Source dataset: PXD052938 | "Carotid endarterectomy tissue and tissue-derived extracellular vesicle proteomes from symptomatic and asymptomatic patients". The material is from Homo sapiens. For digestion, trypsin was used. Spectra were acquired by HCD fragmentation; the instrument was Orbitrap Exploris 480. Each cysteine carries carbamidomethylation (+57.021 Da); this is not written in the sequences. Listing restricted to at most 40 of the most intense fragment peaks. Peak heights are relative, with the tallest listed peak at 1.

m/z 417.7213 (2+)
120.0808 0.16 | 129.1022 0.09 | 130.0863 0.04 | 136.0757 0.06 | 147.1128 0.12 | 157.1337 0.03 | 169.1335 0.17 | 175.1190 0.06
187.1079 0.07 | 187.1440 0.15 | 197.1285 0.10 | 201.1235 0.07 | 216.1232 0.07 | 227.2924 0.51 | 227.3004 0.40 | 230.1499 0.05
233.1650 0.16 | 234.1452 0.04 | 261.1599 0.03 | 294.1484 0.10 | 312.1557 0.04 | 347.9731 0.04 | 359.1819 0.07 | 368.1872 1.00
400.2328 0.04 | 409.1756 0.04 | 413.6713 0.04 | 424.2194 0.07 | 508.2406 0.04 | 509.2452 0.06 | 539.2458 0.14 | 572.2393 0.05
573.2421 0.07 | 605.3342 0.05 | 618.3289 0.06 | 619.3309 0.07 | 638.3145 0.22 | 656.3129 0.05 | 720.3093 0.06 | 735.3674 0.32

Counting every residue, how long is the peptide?
7 residues in total.

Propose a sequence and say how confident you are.
VPVDW[+3.9949]SK
Probability correct: 0.90
Alternative assignments: -

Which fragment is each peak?
147.1128 → y1
234.1452 → y2
424.2194 → y3
539.2458 → y4
638.3145 → y5
735.3674 → y6
368.1872 → y6^2
197.1285 → b2
129.1022 → y1-H2O
130.0863 → y1-NH3
359.1819 → y6-H2O^2
169.1335 → a2
312.1557 → int PVD